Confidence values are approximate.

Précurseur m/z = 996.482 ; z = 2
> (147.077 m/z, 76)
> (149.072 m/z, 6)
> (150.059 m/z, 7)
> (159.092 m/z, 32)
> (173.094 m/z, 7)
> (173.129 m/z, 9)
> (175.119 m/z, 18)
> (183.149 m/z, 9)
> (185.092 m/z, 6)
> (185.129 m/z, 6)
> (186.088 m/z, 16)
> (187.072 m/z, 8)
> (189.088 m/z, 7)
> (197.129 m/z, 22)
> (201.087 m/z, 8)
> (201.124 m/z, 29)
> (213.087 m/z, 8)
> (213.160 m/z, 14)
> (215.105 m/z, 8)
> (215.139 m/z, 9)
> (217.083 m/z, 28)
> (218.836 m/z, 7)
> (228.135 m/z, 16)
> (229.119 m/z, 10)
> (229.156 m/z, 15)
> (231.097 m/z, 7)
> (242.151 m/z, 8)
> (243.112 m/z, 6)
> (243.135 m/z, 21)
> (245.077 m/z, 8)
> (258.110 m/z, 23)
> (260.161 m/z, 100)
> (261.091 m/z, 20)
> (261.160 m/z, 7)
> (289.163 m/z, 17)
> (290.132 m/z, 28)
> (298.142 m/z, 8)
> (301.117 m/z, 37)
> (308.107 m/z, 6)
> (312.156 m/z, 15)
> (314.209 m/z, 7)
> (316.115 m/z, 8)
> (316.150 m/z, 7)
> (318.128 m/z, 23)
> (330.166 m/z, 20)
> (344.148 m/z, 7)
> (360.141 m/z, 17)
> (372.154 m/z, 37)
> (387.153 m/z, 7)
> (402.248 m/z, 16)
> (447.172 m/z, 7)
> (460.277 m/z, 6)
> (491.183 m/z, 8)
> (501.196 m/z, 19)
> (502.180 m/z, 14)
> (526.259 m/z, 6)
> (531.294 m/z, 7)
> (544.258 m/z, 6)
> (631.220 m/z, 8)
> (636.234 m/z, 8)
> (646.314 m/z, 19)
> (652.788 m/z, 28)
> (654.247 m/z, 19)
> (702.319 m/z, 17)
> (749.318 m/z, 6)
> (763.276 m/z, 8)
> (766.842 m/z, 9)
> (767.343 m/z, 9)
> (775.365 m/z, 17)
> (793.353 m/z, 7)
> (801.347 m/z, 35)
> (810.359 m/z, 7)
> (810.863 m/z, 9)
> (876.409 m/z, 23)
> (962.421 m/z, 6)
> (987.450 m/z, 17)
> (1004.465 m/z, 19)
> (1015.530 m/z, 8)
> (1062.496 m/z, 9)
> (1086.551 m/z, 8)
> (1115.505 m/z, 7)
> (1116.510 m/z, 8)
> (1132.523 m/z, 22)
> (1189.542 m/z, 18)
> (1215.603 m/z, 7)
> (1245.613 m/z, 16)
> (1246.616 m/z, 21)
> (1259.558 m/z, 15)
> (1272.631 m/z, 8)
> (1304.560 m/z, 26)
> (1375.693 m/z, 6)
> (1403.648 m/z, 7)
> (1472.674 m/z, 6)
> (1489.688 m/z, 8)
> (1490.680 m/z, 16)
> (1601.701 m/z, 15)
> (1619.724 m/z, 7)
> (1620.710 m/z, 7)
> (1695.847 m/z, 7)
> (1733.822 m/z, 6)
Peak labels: 147.077 is y1+, 159.092 is Imm-W, 242.151 is y2-H2O+, 243.135 is y2-NH3+, 260.161 is y2+, 290.132 is a2+, 298.142 is int VES-H2O, 312.156 is int ESL-H2O, 314.209 is int SLL, 316.150 is int VES, 318.128 is b2+, 330.166 is int ESL, 344.148 is int DVE, 447.172 is b3+, 460.277 is y4+, 631.220 is b5-NH3+, 652.788 is b11++, 702.319 is b12++, 763.276 is b6+, 766.842 is b13++, 767.343 is b13++ M+1, 801.347 is b14-H2O++, 810.359 is b14++, 810.863 is b14++ M+1, 962.421 is b8+, 1189.542 is b10+, 1304.560 is b11+, 1403.648 is b12+, 1601.701 is b14-H2O+, 1619.724 is b14+
Ranking:
* WMENSDKANLDVESLLQ, almost certain, 99%
Mods: none; Formula: C85H134N22O31S; Share of listed intensity explained: 40%; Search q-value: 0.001; Source protein: legumain (NEMVEDRAFT_v1g233595, A7STU6); Residues: 249-265; Taxon: Nematostella vectensis; Observed mass: 1990.949 Da; Peptide ends: one end was not made by the enzyme; Order not fixed by the main ion series: W1-M2, N4-D6, K7-A8, N9-L10

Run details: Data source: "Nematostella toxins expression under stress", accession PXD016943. Taxonomy: Nematostella vectensis. Conditions of this sample: material: whole polyps (3 females pooled); strain: North Carolina population; treatment: control (20 °C, normal conditions). Digestion was done with trypsin. The fragmentation method was HCD, and the measurements were made on Q Exactive.